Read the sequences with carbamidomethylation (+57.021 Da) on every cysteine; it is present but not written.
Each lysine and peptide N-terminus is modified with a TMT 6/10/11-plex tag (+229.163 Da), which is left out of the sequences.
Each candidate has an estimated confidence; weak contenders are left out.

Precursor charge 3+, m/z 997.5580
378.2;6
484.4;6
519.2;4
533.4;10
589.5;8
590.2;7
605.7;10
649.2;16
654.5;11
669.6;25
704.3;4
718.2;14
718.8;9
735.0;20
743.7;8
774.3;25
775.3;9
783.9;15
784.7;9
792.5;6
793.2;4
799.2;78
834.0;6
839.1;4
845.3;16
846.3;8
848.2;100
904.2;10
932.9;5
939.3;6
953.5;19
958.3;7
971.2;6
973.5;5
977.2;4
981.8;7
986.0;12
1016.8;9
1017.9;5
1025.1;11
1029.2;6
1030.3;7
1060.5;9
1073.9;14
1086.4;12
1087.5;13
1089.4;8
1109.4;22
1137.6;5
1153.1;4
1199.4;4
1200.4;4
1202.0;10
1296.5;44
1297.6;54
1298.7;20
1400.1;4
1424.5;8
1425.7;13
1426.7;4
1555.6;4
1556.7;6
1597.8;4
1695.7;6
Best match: KVS(ph)LVLEQMQPLGALAGQAELTR
Posterior probability: 99%
Modifications: phosphorylation on S3 | Chemical formula: C123[13C]8H227N32[15N]2O40PS | Explained intensity: 68% | Backbone bonds with an ion: 12 of 22 | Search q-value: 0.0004 | Precursor neutral mass: 2989.652 Da
Matched peaks: 378.2 b3-98^2 | 484.4 b5-98^2 | 533.4 b5^2 | 605.7 b7-98^2 | 649.2 y13^2 | 654.5 b7^2 | 669.6 b8-98^2 | 718.2 b8^2 | 735.0 b9-98^2 | 774.3 y7 | 775.3 y7 isotope | 783.9 b9^2 | 799.2 b10-98^2 | 845.3 y8 | 846.3 y8 isotope | 848.2 b10^2 | 904.2 b12-98^2 | 932.9 b13-98^2 | 953.5 b12^2 | 958.3 y9 | 1016.8 b14^2 | 1025.1 b15-98^2 | 1060.5 y20-18^2 or b16-98^2 | 1073.9 b15^2 | 1086.4 y11 | 1109.4 b16^2 | 1137.6 b17^2 | 1199.4 y12 | 1202.0 b18^2 | 1296.5 y13 | 1424.5 y14 | 1555.6 y15

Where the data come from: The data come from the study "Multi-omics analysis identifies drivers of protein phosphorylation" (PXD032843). This sample is of Mus musculus origin. Experimental condition: strain: Collaborative Cross strains (mixed in multiplex); material: liver; treatment: fasted 6 hours; extract: Fe-NTA phosphopeptide enrichment; multiplexed samples: male and female mice of 58 Collaborative Cross strains plus pooled reference. The proteins had been digested by trypsin. Frag. method: CID. The fragment scans are low resolution (about ±0.5 m/z).